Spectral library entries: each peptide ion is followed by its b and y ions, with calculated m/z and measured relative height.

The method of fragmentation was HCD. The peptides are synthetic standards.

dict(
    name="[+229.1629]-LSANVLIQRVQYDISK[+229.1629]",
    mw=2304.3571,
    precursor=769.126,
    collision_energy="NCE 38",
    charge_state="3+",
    peaks={
    343.2543: (0.667, "b1"),
    376.2757: (0.667, "y1"),
    430.2863: (0.333, "b2"),
    463.3078: (0.556, "y2"),
    501.3234: (0.111, "b3"),
    576.3918: (1.000, "y3"),
    612.8849: (0.222, "b9^2"),
    615.3663: (0.556, "b4"),
    691.4188: (0.333, "y4"),
    714.4348: (0.556, "b5"),
    726.4484: (0.222, "b11^2"),
    827.5188: (0.444, "b6"),
    854.4821: (0.333, "y5"),
    865.4935: (1.000, "b13^2"),
    903.0278: (0.111, "y13^2"),
    938.5463: (0.111, "y14^2"),
    940.6029: (0.222, "b7"),
    982.0623: (0.556, "y15^2"),
    982.5406: (0.556, "y6"),
    1081.6091: (0.222, "y7")
}
)

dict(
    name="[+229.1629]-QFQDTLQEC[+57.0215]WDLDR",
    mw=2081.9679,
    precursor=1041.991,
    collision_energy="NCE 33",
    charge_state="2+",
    peaks={
    175.1190: (1.000, "y1"),
    290.1459: (0.080, "y2"),
    358.2288: (0.840, "b1"),
    403.2299: (0.900, "y3"),
    505.2972: (0.350, "b2"),
    518.2569: (0.110, "y4"),
    633.3558: (0.230, "b3"),
    704.3362: (0.090, "y5"),
    748.3827: (0.820, "b4"),
    849.4304: (0.200, "b5"),
    864.3669: (0.250, "y6"),
    962.5145: (0.220, "b6"),
    993.4095: (0.110, "y7"),
    1090.5730: (0.190, "b7"),
    1121.4680: (0.120, "y8"),
    1219.6156: (0.180, "b8"),
    1234.5521: (0.070, "y9"),
    1335.5997: (0.340, "y10"),
    1379.6462: (0.080, "b9"),
    1450.6267: (0.090, "y11"),
    1578.6853: (0.090, "y12"),
    1680.7526: (0.080, "b11"),
    1725.7537: (0.100, "y13")
}
)

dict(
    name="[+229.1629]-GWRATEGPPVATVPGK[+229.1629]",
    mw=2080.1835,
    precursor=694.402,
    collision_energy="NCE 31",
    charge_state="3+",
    peaks={
    265.6786: (0.220, "y3^2"),
    315.2128: (0.010, "y4^2"),
    376.2757: (0.120, "y1"),
    433.2972: (0.070, "y2"),
    465.7534: (0.070, "b6^2"),
    494.2641: (0.040, "b7^2"),
    530.3500: (1.000, "y3"),
    542.7905: (0.140, "b8^2"),
    547.8422: (0.030, "y9^2"),
    591.3169: (0.060, "b9^2"),
    629.4184: (0.080, "y4"),
    640.8511: (0.240, "b10^2"),
    676.3696: (0.300, "b11^2"),
    726.8935: (0.490, "b12^2"),
    730.4661: (0.090, "y5"),
    776.4277: (0.400, "b13^2"),
    801.5032: (0.090, "y6"),
    824.9540: (0.010, "b14^2"),
    853.4648: (0.010, "b15^2"),
    900.5716: (0.020, "y7"),
    930.4995: (0.020, "b6"),
    987.5209: (0.030, "b7"),
    997.6243: (0.030, "y8"),
    1151.6986: (0.020, "y10"),
    1280.6949: (0.020, "b10"),
    1351.7321: (0.020, "b11"),
    1452.7797: (0.020, "b12"),
    1551.8481: (0.050, "b13")
}
)

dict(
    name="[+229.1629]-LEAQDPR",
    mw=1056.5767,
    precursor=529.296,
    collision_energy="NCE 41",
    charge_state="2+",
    peaks={
    175.1190: (0.420, "y1"),
    272.1717: (1.000, "y2"),
    343.2543: (0.080, "b1"),
    472.2969: (0.140, "b2"),
    543.3340: (0.090, "b3"),
    671.3926: (0.070, "b4"),
    786.4195: (0.260, "b5")
}
)

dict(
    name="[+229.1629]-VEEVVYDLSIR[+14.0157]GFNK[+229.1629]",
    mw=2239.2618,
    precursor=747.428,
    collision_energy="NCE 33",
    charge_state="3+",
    peaks={
    329.2386: (0.140, "b1"),
    376.2757: (0.050, "y1"),
    432.7663: (0.010, "y5^2"),
    458.2812: (0.110, "b2"),
    490.3187: (0.050, "y2"),
    532.8243: (0.010, "y7^2"),
    587.3238: (0.080, "b3"),
    589.3664: (1.000, "y8^2"),
    637.3871: (0.020, "y3"),
    646.8798: (0.030, "y9^2"),
    686.3922: (0.130, "b4"),
    694.4086: (0.250, "y4"),
    728.4115: (0.070, "y10^2"),
    773.9376: (0.050, "b11^2"),
    777.9457: (0.080, "y11^2"),
    785.4606: (0.140, "b5"),
    827.4799: (0.070, "y12^2"),
    892.0012: (0.080, "y13^2"),
    948.5240: (0.050, "b6"),
    956.5225: (0.150, "y14^2"),
    1063.5509: (0.330, "b7"),
    1176.6350: (0.020, "b8"),
    1263.6670: (0.030, "b9")
}
)

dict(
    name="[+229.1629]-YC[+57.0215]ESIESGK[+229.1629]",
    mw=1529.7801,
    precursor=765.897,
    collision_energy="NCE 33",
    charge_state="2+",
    peaks={
    376.2757: (0.360, "y1"),
    393.2336: (1.000, "b1"),
    433.2972: (0.470, "y2"),
    520.3292: (1.000, "y3"),
    553.2642: (0.320, "b2"),
    649.3718: (0.580, "y4"),
    682.3068: (0.520, "b3"),
    762.4559: (0.240, "y5"),
    769.3388: (0.430, "b4"),
    849.4879: (0.400, "y6"),
    882.4229: (0.200, "b5"),
    978.5305: (0.140, "y7"),
    1011.4655: (0.310, "b6"),
    1098.4974: (0.100, "b7"),
    1138.5612: (0.310, "y8"),
    1155.5189: (0.050, "b8")
}
)